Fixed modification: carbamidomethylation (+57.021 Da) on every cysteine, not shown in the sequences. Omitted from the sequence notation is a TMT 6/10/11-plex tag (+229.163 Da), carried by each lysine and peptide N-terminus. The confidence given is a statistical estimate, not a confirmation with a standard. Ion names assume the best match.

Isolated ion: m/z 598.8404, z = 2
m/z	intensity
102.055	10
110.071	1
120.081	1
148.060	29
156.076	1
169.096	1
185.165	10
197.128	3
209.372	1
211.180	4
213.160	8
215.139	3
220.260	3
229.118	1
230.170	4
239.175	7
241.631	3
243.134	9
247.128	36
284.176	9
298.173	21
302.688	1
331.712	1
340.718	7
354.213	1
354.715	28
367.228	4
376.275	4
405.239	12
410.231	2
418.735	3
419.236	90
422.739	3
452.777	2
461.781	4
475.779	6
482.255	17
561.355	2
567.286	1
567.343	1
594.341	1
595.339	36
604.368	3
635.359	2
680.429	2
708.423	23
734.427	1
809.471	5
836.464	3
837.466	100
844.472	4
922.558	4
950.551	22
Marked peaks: 102.055 = imm E; 110.071 = imm H; 148.060 = y1; 185.165 = int(IV-CO); 213.160 = int(IV); 215.139 = int(LE-CO); 229.118 = y2-H2O; 230.170 = cleaved tag; 243.134 = int(LE); 247.128 = y2; 354.715 = b4(2+); 367.228 = b1; 410.231 = b5-H2O(2+); 419.236 = b5(2+); 475.779 = b6(2+); 482.255 = b2; 567.343 = a3; 595.339 = b3; 680.429 = a4; 708.423 = b4; 809.471 = a5; 837.466 = b5; 922.558 = a6; 950.551 = b6
Interpretation: HDLLEIVE [near certain]
Explained intensity: 80%
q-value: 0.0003
Neutral mass: 1195.666 Da
Residues whose order the peaks leave open: none

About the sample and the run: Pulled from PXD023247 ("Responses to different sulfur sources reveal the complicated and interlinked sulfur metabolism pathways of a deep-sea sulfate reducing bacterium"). Origin (species): Oceanidesulfovibrio marinus. Experimental condition: run type: fraction series; strain: CS1; material: cells. The proteins had been digested by trypsin. Spectra were acquired by HCD fragmentation; the instrument was Q Exactive Plus.